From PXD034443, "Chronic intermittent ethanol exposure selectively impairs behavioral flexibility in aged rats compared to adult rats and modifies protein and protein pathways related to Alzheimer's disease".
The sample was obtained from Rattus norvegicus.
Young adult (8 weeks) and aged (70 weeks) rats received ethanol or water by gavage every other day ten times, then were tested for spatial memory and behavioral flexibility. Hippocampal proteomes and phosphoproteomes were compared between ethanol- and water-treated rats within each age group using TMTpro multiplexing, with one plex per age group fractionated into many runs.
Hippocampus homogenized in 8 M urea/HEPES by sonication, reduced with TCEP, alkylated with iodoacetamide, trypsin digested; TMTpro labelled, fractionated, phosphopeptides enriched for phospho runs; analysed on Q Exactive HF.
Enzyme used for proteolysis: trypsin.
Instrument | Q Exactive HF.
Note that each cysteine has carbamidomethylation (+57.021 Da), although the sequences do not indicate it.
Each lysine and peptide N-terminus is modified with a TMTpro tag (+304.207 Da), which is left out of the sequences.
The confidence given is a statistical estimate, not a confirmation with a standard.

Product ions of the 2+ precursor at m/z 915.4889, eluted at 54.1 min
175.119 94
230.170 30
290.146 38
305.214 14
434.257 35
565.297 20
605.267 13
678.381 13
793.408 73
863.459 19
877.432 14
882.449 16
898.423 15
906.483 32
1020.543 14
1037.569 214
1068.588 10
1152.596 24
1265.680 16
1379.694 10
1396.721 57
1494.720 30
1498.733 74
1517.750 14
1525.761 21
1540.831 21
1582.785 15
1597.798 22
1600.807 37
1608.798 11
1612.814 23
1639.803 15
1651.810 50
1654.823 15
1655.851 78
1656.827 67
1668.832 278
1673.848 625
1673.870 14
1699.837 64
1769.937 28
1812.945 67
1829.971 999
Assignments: y1 at 175.119, y2 at 290.146, cleaved tag at 305.214, b1 at 434.257, b2 at 565.297, y4 at 605.267, b3 at 678.381, b4 at 793.408, internal DKWE at 863.459, parent-H2O^2 at 906.483, y5-NH3 at 1020.543, y5 at 1037.569, y6 at 1152.596, y7 at 1265.680, y8-NH3 at 1379.694, y8 at 1396.721, b7 at 1540.831, b8 at 1655.851, parent at 1829.971
Top hit: EMIDKWEDR
Reliability: 0.99
Calculated mass: 1828.9639 Da; Mass error: -0.3 ppm; Intensity explained: 53%; Cleavages seen: 7 of 8; Species: Rattus norvegicus; Measured neutral mass: 1828.963 Da; Order not fixed by the main ion series: W6-E7